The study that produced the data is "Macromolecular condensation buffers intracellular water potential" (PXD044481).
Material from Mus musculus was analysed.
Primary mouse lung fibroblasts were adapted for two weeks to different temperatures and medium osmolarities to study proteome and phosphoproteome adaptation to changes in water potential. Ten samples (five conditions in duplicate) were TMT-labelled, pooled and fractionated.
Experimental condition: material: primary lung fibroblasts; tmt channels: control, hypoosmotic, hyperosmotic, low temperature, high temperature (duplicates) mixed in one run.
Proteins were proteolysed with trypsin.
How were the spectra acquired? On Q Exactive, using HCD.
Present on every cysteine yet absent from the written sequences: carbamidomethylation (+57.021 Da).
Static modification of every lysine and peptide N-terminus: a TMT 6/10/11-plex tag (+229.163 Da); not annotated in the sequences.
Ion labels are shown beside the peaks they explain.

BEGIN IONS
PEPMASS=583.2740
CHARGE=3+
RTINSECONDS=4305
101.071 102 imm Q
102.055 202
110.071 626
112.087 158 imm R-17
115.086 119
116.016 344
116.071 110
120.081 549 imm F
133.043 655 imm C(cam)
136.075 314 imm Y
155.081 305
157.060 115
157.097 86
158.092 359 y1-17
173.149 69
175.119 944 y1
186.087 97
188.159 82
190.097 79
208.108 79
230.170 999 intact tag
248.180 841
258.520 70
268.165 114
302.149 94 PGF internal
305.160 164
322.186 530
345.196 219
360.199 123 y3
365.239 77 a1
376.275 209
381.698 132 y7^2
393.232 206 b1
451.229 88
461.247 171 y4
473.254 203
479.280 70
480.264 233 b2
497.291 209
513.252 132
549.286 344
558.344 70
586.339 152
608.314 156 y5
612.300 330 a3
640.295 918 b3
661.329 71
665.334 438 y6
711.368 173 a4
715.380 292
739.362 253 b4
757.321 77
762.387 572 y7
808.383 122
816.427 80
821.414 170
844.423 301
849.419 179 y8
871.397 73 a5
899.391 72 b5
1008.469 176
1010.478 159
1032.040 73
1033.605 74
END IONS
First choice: YSCVCSPGFTGQR (confident)
Modified residues: only the fixed ones
Formula: C71[13C]4H115N20[15N]O23S2
Calculated monoisotopic mass: 1746.8021 Da
Bonds covered: 11 of 12
Protein match: Neurogenic locus notch homolog protein 2 (Notch2, O35516)
Location: 666-678
Taxon: Mus musculus
Neutral mass: 1746.800 Da
Order not shown by the fragments: G11-Q12